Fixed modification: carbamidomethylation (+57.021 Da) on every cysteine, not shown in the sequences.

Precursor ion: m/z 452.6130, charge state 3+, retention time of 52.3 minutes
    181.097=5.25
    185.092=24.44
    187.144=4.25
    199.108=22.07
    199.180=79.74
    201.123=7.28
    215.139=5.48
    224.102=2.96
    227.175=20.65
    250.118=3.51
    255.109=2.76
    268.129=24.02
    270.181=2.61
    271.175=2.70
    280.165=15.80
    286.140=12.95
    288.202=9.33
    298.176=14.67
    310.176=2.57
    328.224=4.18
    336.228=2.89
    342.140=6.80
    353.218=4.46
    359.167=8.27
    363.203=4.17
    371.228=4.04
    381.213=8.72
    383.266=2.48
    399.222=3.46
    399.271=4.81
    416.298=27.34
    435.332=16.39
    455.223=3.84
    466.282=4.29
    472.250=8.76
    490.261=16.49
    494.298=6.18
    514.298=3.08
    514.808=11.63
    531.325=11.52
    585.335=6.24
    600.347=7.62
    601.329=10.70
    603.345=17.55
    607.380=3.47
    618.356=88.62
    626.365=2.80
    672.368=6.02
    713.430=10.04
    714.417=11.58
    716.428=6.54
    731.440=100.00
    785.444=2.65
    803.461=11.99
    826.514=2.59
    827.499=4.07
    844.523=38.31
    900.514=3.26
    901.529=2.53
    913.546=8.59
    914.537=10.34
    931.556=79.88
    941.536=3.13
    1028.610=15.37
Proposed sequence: LITPSIISDRLK [almost certain]
Molecular formula: C61H110N16O18 | Monoisotopic mass: 1354.8184 Da | Error: -0.9 ppm | Intensity explained: 82% | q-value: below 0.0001 | Neutral mass: 1354.817 Da | Order taken from the database: R10-K12
What each peak is: 181.097 = internal TP-H2O, 185.092 = internal PS, 187.144 = internal IT-CO, 199.108 = internal TP, 199.180 = a2, 201.123 = internal SI, 215.139 = internal IT, 227.175 = b2, 268.129 = internal TPS-H2O, 280.165 = internal PSI-H2O, 286.140 = internal TPS, 298.176 = internal PSI, 328.224 = b3, 359.167 = internal SDR, 399.222 = internal ITPS, 399.271 = y3-NH3, 416.298 = y3, 466.282 = y8++, 472.250 = internal ISDR, 494.298 = b5-H2O, 514.298 = y4-NH3, 514.808 = y9++, 531.325 = y4, 600.347 = y5-H2O, 601.329 = y5-NH3, 607.380 = b6-H2O, 618.356 = y5, 713.430 = y6-H2O, 714.417 = y6-NH3, 731.440 = y6, 826.514 = y7-H2O, 827.499 = y7-NH3, 844.523 = y7, 913.546 = y8-H2O, 914.537 = y8-NH3, 931.556 = y8, 1028.610 = y9

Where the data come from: The origin of the sample is Leishmania mexicana MHOM/GT/2001/U1103. The sample: strain: MHOM/GT/2001/U1103 Cas9 T7; material: flagellar skeletons (axonemes) of promastigotes; genotype: parental (Cas9 T7); extract: detergent- and salt-insoluble flagellar skeleton fraction. Cleavage enzyme: trypsin. MS instrument: Q Exactive | fragmentation: HCD.